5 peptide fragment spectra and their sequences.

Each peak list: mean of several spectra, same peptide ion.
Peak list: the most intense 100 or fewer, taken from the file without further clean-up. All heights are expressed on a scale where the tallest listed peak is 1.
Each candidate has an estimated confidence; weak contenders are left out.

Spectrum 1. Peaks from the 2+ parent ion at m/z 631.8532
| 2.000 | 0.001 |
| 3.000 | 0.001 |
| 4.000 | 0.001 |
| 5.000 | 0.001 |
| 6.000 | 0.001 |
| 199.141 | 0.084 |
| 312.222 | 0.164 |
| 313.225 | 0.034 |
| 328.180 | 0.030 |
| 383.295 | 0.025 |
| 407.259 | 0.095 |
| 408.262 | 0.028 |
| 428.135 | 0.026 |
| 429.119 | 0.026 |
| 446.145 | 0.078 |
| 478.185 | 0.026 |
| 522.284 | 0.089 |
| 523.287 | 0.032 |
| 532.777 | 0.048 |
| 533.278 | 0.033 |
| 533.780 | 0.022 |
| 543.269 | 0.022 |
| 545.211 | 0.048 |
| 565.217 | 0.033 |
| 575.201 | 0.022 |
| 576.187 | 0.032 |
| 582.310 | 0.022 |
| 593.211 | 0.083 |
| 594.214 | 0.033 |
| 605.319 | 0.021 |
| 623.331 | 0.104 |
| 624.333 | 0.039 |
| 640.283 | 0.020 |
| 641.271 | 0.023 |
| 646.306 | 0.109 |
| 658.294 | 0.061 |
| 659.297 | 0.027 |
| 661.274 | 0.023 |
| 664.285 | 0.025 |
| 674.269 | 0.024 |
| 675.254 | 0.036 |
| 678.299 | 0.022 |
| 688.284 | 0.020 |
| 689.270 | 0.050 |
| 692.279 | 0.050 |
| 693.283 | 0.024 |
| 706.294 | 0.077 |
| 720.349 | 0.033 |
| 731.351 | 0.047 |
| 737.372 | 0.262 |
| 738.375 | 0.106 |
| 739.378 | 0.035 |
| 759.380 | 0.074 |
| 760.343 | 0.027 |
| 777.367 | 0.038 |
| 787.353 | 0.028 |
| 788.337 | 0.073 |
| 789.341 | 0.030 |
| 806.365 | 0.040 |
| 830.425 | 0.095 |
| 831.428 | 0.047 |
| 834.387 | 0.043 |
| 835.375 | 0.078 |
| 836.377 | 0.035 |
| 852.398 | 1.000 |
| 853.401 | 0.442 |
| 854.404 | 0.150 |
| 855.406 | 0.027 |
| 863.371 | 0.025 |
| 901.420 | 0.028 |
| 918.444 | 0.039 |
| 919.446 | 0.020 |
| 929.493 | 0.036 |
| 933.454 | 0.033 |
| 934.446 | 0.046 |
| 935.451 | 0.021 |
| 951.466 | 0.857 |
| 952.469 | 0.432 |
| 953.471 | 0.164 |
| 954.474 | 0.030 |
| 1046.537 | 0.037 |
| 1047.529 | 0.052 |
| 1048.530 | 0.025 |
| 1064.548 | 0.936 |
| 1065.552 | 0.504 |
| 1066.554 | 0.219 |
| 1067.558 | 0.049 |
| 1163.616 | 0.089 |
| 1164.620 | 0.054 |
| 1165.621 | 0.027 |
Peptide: VVLVDNTDFLK
Posterior probability: 0.99
Fragment assignments: 199.141 b2, 312.222 b3, 313.225 b3 13C, 328.180 int. LVD, 407.259 y3, 408.262 y3 13C, 446.145 int. DNTD, 478.185 int. NTDF, 522.284 y4, 523.287 y4 13C, 532.777 y9^2, 533.278 y9^2 13C, 533.780 y9^2 13C2, 582.310 y10^2, 605.319 y5-H2O, 623.331 y5, 624.333 y5 13C, 720.349 y6-NH3, 737.372 y6, 738.375 y6 13C, 739.378 y6 13C2, 834.387 y7-H2O, 835.375 y7-NH3, 836.377 y7-NH3 13C, 852.398 y7, 853.401 y7 13C, 854.404 y7 13C2, 855.406 y7 13C3, 933.454 y8-H2O, 934.446 y8-NH3, 935.451 y8-NH3 13C, 951.466 y8, 952.469 y8 13C, 953.471 y8 13C2, 954.474 y8 13C3, 1046.537 y9-H2O, 1047.529 y9-NH3, 1048.530 y9-NH3 13C, 1064.548 y9, 1065.552 y9 13C, 1066.554 y9 13C2, 1067.558 y9 13C3, 1163.616 y10, 1164.620 y10 13C, 1165.621 y10 13C2

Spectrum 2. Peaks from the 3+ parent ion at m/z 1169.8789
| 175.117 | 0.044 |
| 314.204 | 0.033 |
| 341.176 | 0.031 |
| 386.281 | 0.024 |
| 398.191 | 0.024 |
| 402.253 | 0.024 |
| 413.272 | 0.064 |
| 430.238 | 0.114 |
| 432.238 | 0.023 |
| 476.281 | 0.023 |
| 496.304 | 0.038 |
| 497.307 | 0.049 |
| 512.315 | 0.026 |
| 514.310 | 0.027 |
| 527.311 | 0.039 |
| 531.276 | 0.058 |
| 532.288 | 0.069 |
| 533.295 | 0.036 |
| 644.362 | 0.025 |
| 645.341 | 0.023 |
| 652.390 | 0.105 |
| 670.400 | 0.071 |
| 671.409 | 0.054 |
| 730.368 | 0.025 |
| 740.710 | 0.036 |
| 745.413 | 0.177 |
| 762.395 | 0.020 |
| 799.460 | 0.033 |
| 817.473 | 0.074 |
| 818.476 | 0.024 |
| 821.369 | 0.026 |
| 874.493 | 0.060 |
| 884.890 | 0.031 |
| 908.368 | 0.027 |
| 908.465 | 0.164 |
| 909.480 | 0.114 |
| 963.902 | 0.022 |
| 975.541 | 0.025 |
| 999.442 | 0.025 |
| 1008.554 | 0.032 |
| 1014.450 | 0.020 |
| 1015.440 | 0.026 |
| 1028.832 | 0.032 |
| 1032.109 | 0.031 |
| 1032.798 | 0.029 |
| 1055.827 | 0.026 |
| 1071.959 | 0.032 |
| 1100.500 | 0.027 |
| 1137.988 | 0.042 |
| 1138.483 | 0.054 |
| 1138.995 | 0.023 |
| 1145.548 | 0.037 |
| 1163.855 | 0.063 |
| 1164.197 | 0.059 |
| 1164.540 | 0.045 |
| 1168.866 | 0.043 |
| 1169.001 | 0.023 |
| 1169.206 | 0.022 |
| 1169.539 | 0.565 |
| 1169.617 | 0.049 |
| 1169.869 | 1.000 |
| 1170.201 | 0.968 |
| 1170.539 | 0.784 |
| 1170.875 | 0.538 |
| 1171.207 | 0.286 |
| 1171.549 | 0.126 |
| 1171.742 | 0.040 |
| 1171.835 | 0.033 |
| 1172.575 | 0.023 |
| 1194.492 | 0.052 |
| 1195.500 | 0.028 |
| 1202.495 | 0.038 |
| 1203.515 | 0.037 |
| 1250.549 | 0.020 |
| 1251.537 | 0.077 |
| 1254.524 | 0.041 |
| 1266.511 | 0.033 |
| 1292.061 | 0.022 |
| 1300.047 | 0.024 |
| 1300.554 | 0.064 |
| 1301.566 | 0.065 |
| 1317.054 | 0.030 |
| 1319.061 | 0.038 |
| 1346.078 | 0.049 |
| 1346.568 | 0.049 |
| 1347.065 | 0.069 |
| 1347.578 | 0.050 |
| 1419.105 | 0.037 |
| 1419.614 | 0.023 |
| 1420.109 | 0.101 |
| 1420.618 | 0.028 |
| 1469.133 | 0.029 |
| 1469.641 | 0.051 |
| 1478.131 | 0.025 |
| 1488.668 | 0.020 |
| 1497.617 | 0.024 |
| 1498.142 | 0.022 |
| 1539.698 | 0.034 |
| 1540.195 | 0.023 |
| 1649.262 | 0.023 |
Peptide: VLTVTGVFGTQ[Deamidated]EPHDDGGGC[Carbamidomethyl]DDELVYTLTPASR
Posterior probability: 0.99
Fragment assignments: 175.117 y1, 314.204 b3, 413.272 b4, 430.238 y4, 496.304 b5-H2O, 514.310 b5, 531.276 y5, 644.362 y6, 652.390 b7-H2O, 670.400 b7, 671.409 b7 13C, 745.413 y7, 799.460 b8-H2O, 817.473 b8, 818.476 b8 13C, 874.493 b9, 908.465 y8, 909.480 y8 13C, 975.541 b10, 1137.988 y21^2, 1138.483 y21^2 13C, 1138.995 y21^2 13C2, 1163.855 parent-H2O^3, 1164.197 parent-H2O^3 13C, 1164.540 parent-H2O^3 13C2, 1169.869 parent^3, 1170.201 parent^3 13C, 1170.539 parent^3 13C2, 1170.875 parent^3 13C3, 1194.492 b23^2, 1202.495 y22^2, 1292.061 b25-NH3^2, 1300.554 b25^2, 1346.078 y25^2, 1346.568 y25^2 13C, 1347.065 y25^2 13C2, 1347.578 y25^2 13C3, 1469.133 y27^2, 1469.641 y27^2 13C, 1488.668 y28-H2O^2, 1497.617 y28^2, 1498.142 y28^2 13C, 1539.698 b29^2, 1540.195 b29^2 13C

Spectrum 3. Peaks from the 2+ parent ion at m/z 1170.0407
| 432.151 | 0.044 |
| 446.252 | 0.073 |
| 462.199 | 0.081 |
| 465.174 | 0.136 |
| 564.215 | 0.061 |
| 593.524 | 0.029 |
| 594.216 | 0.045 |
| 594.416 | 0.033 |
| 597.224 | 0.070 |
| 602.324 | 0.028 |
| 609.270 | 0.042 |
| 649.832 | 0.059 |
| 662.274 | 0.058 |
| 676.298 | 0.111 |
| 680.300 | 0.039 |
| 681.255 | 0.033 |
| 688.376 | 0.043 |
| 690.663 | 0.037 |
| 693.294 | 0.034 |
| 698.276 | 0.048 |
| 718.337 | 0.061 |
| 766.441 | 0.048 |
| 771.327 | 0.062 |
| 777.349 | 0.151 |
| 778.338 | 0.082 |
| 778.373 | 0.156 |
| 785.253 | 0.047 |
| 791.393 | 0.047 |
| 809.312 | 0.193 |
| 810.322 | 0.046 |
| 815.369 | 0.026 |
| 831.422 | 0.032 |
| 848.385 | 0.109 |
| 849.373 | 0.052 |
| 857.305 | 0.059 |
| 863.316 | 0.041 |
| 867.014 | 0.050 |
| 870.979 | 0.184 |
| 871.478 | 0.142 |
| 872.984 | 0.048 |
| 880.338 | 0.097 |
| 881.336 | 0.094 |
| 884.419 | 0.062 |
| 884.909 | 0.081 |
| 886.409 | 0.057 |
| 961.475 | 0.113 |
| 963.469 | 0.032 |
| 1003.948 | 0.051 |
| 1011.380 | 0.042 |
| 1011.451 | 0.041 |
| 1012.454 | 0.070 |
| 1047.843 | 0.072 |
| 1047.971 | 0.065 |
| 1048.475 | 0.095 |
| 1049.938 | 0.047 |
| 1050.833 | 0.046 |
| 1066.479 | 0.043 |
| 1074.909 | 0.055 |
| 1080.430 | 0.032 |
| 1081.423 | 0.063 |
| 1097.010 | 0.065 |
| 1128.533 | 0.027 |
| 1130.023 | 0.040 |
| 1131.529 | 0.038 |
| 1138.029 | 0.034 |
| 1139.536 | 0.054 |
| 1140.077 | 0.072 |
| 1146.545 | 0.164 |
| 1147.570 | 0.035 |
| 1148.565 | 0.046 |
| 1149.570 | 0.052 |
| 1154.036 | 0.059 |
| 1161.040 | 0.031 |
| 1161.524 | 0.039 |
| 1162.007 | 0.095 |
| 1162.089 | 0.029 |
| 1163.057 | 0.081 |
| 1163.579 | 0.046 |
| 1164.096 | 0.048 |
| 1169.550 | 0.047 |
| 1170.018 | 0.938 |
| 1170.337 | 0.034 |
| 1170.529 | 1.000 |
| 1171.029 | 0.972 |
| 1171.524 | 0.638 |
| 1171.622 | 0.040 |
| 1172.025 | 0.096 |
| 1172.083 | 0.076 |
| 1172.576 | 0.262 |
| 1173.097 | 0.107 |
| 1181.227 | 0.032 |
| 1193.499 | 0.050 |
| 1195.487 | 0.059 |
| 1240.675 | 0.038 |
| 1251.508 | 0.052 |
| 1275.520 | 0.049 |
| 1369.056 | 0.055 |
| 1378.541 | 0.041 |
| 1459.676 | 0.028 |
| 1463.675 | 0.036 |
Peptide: VM[Oxidation]AM[Oxidation]ESQAEALGQLATDDLEGK
Posterior probability: 0.99
Fragment assignments: 446.252 y4, 465.174 b4, 594.216 b5, 676.298 y6, 681.255 b6, 777.349 y7, 809.312 b7, 810.322 b7 13C, 848.385 y8, 863.316 b8-NH3, 880.338 b8, 881.336 b8 13C, 961.475 y9, 1011.451 y19^2, 1080.430 b10, 1128.533 y11-H2O, 1138.029 parent-CH4SO^2, 1146.545 y11, 1161.524 parent-NH3^2, 1162.007 parent-NH3^2 13C, 1170.018 parent^2, 1170.529 parent^2 13C, 1171.029 parent^2 13C2, 1171.524 parent^2 13C3, 1193.499 b11, 1459.676 y14

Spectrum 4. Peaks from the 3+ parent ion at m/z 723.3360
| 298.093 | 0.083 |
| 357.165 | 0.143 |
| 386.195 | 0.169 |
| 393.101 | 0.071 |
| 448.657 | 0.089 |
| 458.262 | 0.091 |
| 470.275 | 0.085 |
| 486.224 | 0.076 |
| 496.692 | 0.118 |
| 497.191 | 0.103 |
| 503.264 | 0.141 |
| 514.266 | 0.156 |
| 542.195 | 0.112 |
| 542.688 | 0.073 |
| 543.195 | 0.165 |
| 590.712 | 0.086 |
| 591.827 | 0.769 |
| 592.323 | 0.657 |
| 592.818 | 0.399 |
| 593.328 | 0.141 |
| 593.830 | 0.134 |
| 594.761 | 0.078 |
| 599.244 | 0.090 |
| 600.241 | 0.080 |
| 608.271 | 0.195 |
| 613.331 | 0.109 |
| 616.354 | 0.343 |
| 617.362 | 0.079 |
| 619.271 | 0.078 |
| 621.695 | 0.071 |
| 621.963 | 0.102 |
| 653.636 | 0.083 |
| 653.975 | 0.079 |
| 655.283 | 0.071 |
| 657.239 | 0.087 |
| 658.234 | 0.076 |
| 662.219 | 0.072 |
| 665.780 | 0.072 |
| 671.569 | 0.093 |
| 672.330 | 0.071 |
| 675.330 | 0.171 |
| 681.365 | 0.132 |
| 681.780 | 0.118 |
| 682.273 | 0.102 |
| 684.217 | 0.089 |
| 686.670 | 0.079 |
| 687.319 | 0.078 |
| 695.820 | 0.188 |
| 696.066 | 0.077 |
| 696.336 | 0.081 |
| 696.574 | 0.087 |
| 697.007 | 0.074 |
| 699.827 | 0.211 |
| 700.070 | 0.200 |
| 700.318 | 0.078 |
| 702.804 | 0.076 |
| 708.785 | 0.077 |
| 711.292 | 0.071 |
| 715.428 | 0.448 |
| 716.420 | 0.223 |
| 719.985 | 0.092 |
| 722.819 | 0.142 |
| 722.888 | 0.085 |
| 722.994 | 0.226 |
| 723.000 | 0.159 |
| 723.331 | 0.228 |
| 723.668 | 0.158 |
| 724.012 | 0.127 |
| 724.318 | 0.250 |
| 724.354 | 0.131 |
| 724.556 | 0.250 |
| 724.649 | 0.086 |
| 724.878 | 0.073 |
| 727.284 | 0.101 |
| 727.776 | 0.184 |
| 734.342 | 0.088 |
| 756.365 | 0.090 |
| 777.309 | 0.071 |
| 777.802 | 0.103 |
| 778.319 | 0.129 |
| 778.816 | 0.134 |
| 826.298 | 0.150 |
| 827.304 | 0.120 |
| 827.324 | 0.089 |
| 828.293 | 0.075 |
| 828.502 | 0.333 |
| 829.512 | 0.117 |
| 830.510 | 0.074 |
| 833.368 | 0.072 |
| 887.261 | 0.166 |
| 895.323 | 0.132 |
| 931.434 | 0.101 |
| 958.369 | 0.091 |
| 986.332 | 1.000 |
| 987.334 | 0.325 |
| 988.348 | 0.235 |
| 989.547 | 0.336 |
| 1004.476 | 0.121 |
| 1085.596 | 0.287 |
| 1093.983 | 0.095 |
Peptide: VNC[Carbamidomethyl]HEGEC[Carbamidomethyl]PPC[Carbamidomethyl]LVLVEQK
Posterior probability: 0.90
Fragment assignments: 386.195 y3-H2O, 503.264 y4, 542.195 b9^2, 542.688 b9^2 13C, 590.712 b10^2, 591.827 y10^2, 592.323 y10^2 13C, 592.818 y10^2 13C2, 593.328 y10^2 13C3, 616.354 y5, 617.362 y5 13C, 662.219 b11-NH3^2, 715.428 y6, 716.420 y6 13C, 723.331 parent^3, 723.668 parent^3 13C, 724.012 parent^3 13C2, 724.354 parent^3 13C3, 727.284 b12^2, 756.365 y13-NH3^2, 826.298 b7, 827.304 b7 13C, 828.502 y7, 829.512 y7 13C, 830.510 y7 13C2, 833.368 b14^2, 986.332 b8, 987.334 b8 13C, 988.348 b8 13C2, 1085.596 y9

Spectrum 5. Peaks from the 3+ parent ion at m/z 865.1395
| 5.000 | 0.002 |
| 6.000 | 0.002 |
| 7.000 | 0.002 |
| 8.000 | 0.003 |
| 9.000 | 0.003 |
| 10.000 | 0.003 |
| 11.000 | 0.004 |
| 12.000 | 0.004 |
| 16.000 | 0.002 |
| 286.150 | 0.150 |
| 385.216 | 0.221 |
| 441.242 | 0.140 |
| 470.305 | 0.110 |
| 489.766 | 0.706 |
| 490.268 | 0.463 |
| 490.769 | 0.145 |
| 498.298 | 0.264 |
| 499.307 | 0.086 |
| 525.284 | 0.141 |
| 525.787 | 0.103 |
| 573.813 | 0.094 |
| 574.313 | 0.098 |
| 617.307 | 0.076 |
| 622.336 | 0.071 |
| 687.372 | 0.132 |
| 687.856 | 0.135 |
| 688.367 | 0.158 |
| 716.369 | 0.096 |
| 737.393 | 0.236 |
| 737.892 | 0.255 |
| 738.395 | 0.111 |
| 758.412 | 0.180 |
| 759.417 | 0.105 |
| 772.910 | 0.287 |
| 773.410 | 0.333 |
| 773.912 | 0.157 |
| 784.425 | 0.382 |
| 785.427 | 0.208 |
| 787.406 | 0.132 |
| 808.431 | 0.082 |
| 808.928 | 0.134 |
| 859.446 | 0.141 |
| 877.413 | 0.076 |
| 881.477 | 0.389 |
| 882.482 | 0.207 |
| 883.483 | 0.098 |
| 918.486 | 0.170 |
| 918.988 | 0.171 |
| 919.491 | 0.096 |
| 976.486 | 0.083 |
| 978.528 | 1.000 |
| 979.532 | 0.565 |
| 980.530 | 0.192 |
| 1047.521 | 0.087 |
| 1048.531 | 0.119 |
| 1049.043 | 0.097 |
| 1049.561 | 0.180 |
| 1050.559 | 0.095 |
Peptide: WVVIPYPPPPPMVAAPPPPPQFAK
Posterior probability: 0.90
Fragment assignments: 286.150 b2, 385.216 b3, 441.242 y8^2, 470.305 a4, 489.766 y9^2, 490.268 y9^2 13C, 490.769 y9^2 13C2, 498.298 b4, 499.307 b4 13C, 525.284 y10^2, 525.787 y10^2 13C, 617.307 int. PPPPPM, 687.372 y6, 758.412 b6, 759.417 b6 13C, 772.910 y15^2, 773.410 y15^2 13C, 773.912 y15^2 13C2, 784.425 y7, 785.427 y7 13C, 859.446 parent-NH3^3, 881.477 y8, 882.482 y8 13C, 883.483 y8 13C2, 918.486 y18^2, 918.988 y18^2 13C, 919.491 y18^2 13C2, 978.528 y9, 979.532 y9 13C, 980.530 y9 13C2, 1048.531 y20^2, 1049.043 y20^2 13C, 1049.561 b9, 1050.559 b9 13C

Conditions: Sample from Zea mays. The technique used to fragment the peptides was CID.